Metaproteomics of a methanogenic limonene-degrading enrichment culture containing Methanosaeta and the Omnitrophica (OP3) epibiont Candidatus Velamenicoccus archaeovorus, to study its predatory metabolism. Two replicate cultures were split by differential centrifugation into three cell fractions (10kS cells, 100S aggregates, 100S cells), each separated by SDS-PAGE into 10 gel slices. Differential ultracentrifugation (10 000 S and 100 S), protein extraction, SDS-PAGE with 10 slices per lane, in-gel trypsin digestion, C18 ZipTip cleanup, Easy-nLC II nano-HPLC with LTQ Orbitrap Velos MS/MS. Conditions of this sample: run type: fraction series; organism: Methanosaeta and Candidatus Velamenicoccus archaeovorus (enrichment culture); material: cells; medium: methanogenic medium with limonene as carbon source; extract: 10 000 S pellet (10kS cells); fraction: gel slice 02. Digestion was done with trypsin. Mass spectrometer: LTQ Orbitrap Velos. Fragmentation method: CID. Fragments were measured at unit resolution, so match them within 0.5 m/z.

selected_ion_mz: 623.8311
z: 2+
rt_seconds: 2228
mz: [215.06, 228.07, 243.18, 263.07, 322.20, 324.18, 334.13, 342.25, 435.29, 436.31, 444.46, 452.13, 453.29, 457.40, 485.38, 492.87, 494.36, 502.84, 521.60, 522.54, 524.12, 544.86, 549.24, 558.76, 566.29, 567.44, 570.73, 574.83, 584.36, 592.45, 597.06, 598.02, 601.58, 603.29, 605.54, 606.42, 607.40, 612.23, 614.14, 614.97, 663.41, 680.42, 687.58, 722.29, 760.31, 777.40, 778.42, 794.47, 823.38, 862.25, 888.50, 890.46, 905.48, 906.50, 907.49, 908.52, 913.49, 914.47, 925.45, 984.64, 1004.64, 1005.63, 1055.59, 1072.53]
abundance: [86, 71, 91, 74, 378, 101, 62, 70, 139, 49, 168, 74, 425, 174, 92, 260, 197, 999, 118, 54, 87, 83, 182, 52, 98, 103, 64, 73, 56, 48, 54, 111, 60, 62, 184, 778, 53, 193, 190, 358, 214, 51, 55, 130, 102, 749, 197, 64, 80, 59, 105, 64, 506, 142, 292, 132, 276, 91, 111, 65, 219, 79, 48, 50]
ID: EIVQNNNIFR [secure]
Modified residues: none; Bond coverage: 8 of 9; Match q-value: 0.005
What each peak is:
- y8²⁺, 502.84
- y6, 777.40
- y7, 905.48
- b4-NH3 or y7²⁺, 453.29
- y2, 322.20
- parent-H2O²⁺, 614.97
- b8-H2O, 907.49
- y8, 1004.64
- y5, 663.41
- y6 iso1, 778.42
- y4, 549.24
- y7 iso1, 906.50
- y3, 435.29
- b8-H2O iso1, 908.52
- b8, 925.45
- b3-H2O, 324.18
- b5-H2O, 566.29
- b2, 243.18
- a2, 215.06
- y8 iso1, 1005.63
- b4-H2O, 452.13
- b3, 342.25
- b7-H2O, 794.47
- b5, 584.36
- b6-H2O, 680.42
- b9, 1072.53
- y3 iso1, 436.31
- b9-NH3, 1055.59